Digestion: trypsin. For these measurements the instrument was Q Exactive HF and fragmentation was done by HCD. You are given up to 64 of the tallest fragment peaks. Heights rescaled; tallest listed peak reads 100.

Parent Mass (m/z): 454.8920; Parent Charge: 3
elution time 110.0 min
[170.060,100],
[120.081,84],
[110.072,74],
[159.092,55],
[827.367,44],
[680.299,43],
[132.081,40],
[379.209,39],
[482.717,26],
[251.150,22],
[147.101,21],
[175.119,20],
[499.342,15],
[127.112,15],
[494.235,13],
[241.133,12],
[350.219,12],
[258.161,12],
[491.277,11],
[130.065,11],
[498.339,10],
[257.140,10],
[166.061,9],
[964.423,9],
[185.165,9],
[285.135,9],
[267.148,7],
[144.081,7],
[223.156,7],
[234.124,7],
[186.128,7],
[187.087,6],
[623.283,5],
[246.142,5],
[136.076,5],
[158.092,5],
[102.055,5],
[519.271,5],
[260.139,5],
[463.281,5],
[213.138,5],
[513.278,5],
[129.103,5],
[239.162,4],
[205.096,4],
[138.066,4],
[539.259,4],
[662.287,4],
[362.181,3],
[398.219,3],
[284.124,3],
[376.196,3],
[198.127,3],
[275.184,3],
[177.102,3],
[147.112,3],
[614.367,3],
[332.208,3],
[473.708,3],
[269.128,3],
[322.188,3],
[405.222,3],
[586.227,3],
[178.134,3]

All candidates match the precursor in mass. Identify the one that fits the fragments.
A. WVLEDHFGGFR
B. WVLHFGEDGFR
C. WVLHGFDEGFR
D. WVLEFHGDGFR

B, peptide WVLHFGEDGFR. Matched b and y ions per candidate: 6 for A, 10 for B, 8 for C and 7 for D.

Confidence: near certain, 99%
Peak labels: imm. E = 102.06, imm. H = 110.07, imm. F = 120.08, y1-NH3 = 158.09, imm. W = 159.09, y1 = 175.12, int FG-CO = 177.10, int FG = 205.10, int LH-CO = 223.16, int LH = 251.15, int HF-CO = 257.14, a2 = 258.16, int HF = 285.14, y2 = 322.19, int VLH = 350.22, y3-NH3 = 362.18, y3 = 379.21, int LHF = 398.22, y8-H2O^2+ = 473.71, y8^2+ = 482.72, y4 = 494.24, y9^2+ = 539.26, y5 = 623.28, y6-H2O = 662.29, y6 = 680.30, y7 = 827.37, y8 = 964.42